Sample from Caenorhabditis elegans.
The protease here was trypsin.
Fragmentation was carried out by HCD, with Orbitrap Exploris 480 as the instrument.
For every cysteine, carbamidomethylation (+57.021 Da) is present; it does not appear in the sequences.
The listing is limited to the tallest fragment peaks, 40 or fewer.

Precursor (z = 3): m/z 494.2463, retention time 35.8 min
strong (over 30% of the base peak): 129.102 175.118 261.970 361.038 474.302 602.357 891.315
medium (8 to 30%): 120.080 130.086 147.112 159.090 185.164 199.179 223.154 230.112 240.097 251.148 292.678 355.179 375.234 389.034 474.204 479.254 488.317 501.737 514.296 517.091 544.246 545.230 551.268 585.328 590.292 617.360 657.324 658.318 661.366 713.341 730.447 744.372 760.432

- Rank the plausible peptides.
  - HLNWWHQFGQK - near certain, 99%

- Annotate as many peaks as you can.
  - 147.11: y(1)
- 479.25: y(4)
- 744.37: y(6)
- 251.15: b(2)
- 551.27: b(4)
- 501.74: b(7)²⁺
- 129.10: y(1)-H2O
- 130.09: y(1)-NH3
- 590.29: y(5)-NH3
- 223.15: a(2)
- 120.08: immonium F
- 159.09: immonium W

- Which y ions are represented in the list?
  y1, y4 and y6.

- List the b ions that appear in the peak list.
  b2, b4 and b7.

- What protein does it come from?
  ubiquitinyl hydrolase 1 (otub-2, Q9N4T5), residues 113 to 123.

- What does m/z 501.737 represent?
  At m/z 501.737 the ion is b(7)²⁺, which denotes the first 7 residues (HLNWWHQ), charge 2+.